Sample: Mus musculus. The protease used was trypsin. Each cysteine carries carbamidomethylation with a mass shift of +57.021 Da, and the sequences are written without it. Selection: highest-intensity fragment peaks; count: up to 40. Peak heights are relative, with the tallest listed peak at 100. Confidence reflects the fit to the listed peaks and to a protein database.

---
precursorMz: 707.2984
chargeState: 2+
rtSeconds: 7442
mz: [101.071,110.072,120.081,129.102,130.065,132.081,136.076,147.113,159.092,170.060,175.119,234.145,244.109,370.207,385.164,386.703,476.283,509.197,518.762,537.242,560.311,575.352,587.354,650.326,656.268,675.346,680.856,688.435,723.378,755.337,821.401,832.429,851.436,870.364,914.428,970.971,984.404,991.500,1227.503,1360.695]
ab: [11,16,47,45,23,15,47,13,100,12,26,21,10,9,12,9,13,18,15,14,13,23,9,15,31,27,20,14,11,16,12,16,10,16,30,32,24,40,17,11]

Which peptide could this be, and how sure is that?
WGWNDVFCDSK
Confidence in the match: 0.99

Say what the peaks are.
| m/z | ion |
|---|---|
| 147.113 | y1 |
| 234.145 | y2 |
| 509.197 | y4 |
| 656.268 | y5 |
| 755.337 | y6 |
| 870.364 | y7 |
| 984.404 | y8 |
| 1227.503 | y10 |
| 244.109 | b2 |
| 129.102 | y1-H2O |
| 120.081 | immonium F |
| 159.092 | immonium W |

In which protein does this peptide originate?
C-type lectin domain family 6 member A (Clec6a, Q9JKF4), residues 187 to 197 (shared; other genes: 1).

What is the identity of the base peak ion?
At m/z 159.092: immonium W, corresponding to the immonium ion of tryptophan.